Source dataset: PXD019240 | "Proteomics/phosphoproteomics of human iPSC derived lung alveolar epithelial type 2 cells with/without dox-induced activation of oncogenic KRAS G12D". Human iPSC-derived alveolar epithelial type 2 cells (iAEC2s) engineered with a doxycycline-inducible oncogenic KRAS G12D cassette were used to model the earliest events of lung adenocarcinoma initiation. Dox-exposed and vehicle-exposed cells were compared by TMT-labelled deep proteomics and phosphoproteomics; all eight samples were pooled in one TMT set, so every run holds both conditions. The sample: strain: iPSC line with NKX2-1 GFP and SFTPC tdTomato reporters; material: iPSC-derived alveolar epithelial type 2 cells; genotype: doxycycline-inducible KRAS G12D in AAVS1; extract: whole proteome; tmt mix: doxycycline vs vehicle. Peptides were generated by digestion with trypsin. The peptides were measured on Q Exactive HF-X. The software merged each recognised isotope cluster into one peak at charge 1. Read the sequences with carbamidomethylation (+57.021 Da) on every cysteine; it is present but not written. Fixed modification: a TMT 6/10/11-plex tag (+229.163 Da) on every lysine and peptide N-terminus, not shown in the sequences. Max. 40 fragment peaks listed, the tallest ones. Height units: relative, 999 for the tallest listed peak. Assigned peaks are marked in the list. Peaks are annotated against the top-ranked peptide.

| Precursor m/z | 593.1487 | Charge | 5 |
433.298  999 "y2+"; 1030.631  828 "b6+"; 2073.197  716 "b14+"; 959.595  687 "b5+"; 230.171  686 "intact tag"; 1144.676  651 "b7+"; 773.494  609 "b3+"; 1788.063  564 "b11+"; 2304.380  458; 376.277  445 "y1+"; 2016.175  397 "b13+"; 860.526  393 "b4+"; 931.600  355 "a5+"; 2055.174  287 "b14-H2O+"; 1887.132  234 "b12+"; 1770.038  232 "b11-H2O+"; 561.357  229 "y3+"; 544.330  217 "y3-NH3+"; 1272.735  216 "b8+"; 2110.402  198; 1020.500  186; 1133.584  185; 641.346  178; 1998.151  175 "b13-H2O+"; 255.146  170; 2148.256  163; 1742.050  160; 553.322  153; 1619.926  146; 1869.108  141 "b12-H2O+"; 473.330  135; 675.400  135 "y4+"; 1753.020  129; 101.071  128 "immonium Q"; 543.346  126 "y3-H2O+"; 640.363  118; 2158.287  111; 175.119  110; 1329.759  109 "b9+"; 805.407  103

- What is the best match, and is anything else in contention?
  KADSVANQGTKVEGITNQGK
Posterior probability: 99%
Also possible: none

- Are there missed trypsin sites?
  After K1 and K11; 2 in total.

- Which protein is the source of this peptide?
  Ribosome-binding protein 1 (RRBP1, Q9P2E9), residues 549 to 568.

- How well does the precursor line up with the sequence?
  Theoretical m/z = 593.1486, thus error = +0.2 ppm.

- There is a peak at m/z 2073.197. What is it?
  At m/z 2073.197: b14+, corresponding to the first 14 residues (KADSVANQGTKVEG), charge 1+.